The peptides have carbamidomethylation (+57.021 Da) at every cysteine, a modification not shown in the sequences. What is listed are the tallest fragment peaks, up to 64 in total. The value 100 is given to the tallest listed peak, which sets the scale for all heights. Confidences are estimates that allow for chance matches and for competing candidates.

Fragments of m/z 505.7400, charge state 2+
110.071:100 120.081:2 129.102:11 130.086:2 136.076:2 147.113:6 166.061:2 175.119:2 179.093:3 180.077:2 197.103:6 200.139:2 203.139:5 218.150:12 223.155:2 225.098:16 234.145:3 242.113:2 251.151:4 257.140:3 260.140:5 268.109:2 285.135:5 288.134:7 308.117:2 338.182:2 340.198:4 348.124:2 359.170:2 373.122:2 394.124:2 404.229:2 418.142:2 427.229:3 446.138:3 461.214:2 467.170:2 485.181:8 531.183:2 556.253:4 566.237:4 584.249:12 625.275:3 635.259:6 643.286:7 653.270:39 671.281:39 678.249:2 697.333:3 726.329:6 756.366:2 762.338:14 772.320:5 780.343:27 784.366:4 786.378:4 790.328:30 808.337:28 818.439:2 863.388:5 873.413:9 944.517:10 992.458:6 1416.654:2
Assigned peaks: y2 +LA 203.14; y3 +H 340.20; y4 +S 427.23; y7 +MEV 786.38; y8 +S 873.41; b2 +HS 225.10; b4 +ME 485.18; b5 +V 584.25; b6 +S 671.28; b7 +H 808.34; b8++ +L 461.21; b4-H2O 467.17; b5-H2O 566.24; b6-H2O 653.27; b7-H2O 790.33; a2 197.10; a5 556.25; a6 643.29; a7 780.34; int HL-CO 223.16; int HL 251.15; int SHL 338.18; int SME 348.12; immonium H 110.07
Match: HSMEVSHLA
Conf.: 99%
Competing matches: none
Molecular formula: C42H67N13O14S
Error: +0.3 ppm
Matched intensity: 70%
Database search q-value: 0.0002
Neutral mass: 1009.465 Da
Residues the ladder does not order: M3-E4

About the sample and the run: Sonication lysis, ultracentrifugation into soluble and membrane fractions, RapiGest, reduction/alkylation, Trypsin/LysC digestion, C18 stage tip; nanoLC C18 150 min gradient on Orbitrap Exploris 480, DDA top10 HCD. Protein digestion was performed with trypsin. Data acquired on Orbitrap Exploris 480.